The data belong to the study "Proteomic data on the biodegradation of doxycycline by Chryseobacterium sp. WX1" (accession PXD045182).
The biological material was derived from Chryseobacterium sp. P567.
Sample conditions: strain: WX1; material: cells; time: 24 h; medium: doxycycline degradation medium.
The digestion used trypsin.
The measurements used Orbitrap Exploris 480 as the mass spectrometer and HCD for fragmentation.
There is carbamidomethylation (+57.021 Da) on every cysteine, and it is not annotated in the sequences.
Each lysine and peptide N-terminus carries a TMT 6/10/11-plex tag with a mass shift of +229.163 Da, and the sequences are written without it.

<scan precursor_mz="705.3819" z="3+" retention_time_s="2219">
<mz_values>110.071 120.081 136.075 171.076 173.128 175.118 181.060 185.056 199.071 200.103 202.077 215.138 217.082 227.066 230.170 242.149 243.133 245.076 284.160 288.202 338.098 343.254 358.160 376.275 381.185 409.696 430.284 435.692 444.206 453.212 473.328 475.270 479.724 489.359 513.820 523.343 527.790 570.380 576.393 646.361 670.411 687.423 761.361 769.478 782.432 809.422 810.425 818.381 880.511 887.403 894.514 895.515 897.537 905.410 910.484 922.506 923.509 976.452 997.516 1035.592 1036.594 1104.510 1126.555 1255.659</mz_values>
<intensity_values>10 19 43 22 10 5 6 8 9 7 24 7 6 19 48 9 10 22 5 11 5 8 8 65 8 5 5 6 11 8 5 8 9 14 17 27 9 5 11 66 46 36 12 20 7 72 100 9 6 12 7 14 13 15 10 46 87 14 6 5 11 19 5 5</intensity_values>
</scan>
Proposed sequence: SSAGNDGSAQIQVFFK (prob. 0.99)
Modifications: only the fixed ones; Formula: C88[13C]8H150N22[15N]2O29; Mass error: +1.4 ppm; Intensity explained: 28%; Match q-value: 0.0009; Precursor neutral mass: 2113.124 Da
Interpreted peaks: y_1 +K at 376.28; y_2 +F at 523.34; y_3 +F at 670.41; y_4 +V at 769.48; y_5 +Q at 897.54; b_3 +SSA at 475.27; b_6 +GND at 761.36; b_7 +G at 818.38; b_8 +S at 905.41; b_9 +A at 976.45; b_10 +Q at 1104.51; y_5-NH3 at 880.51; b_8-H2O at 887.40; imm. F at 120.08; cleaved tag at 230.17